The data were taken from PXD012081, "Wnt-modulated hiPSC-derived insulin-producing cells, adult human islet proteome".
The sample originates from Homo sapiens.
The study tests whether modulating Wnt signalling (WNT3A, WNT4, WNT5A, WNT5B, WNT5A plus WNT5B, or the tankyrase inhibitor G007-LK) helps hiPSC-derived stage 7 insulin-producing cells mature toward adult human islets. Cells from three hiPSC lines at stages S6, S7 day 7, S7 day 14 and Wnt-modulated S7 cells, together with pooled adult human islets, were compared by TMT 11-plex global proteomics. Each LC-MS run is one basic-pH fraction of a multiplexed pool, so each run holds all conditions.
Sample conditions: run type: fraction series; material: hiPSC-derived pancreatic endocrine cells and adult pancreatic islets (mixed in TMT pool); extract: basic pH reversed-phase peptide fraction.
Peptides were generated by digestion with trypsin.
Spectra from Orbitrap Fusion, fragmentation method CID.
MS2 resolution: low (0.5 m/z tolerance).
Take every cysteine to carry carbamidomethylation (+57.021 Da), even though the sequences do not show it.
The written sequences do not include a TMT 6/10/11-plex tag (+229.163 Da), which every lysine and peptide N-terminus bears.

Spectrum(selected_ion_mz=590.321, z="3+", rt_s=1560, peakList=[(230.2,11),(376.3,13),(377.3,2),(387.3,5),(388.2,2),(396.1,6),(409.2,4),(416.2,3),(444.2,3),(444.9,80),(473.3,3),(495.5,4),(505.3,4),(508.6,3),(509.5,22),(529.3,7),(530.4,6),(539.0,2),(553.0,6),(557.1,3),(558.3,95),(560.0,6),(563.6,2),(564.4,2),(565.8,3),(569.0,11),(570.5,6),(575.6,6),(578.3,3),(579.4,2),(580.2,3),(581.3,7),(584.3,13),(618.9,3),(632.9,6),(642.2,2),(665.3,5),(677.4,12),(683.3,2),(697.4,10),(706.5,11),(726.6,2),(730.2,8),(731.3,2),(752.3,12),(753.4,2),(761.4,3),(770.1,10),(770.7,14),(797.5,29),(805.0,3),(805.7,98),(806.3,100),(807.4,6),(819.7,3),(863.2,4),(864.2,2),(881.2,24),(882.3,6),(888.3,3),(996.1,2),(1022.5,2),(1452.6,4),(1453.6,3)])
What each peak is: 376.3 (y1+ +K); 505.3 (y2+ +E); 665.3 (y3+ +C); 752.3 (y4+ +S); 881.2 (y5+ +E); 677.4 (y7++ +KD); 416.2 (b1+ +W); 387.3 (b2++ +K); 888.3 (b3+ +D); 444.9 (b3++); 509.5 (b4++ +E); 553.0 (b5++ +S); 632.9 (b6++ +C); 697.4 (b7++ +E); 584.3 (precursor-H2O+++); 377.3 (y1+ isotope); 753.4 (y4+ isotope); 882.3 (y5+ isotope)
Best hit: WKDESCEK
Posterior probability: 99%
Close rivals: none
Elemental formula: C69[13C]12H128N15[15N]3O23S | Bonds covered: 7 of 7 | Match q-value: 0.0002 | Protein's organism: Homo sapiens